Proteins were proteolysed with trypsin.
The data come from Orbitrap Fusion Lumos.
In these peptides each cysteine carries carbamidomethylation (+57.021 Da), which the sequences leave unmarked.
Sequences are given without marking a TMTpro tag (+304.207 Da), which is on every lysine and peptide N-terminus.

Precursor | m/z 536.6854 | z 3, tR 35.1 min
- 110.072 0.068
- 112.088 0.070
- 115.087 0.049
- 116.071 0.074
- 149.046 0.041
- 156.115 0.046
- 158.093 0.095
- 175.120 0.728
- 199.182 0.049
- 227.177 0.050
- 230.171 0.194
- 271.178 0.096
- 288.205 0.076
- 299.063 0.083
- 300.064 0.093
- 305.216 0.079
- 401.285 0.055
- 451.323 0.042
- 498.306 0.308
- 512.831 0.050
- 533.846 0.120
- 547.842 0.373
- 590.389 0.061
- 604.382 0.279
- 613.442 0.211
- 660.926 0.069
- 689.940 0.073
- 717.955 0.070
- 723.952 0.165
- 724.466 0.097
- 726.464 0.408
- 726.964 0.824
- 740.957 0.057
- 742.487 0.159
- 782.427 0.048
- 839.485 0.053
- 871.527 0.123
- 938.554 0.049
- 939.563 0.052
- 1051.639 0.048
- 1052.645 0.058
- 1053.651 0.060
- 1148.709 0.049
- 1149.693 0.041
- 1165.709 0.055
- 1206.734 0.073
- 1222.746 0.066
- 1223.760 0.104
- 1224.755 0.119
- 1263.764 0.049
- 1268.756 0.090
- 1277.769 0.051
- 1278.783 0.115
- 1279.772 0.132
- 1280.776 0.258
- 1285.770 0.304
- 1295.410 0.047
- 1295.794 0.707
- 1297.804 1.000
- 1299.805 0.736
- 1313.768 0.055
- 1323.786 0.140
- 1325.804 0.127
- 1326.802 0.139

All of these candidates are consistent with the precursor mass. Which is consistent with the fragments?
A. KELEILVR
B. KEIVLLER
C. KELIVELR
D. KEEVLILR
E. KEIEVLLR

D, KEEVLILR. b and y ion matches: 3 for A, 3 for B, 5 for C, 10 for D and 7 for E.

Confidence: high
Peak annotations: 175.12 is y1, 288.21 is y2, 401.29 is y3, 613.44 is y5, 742.49 is y6, 871.53 is y7, 498.31 is b3^2, 547.84 is b4^2, 604.38 is b5^2, 660.93 is b6^2, 158.09 is y1-17, 271.18 is y2-17, 724.47 is y6-18, 112.09 is R-17 immonium, 305.22 is whole tag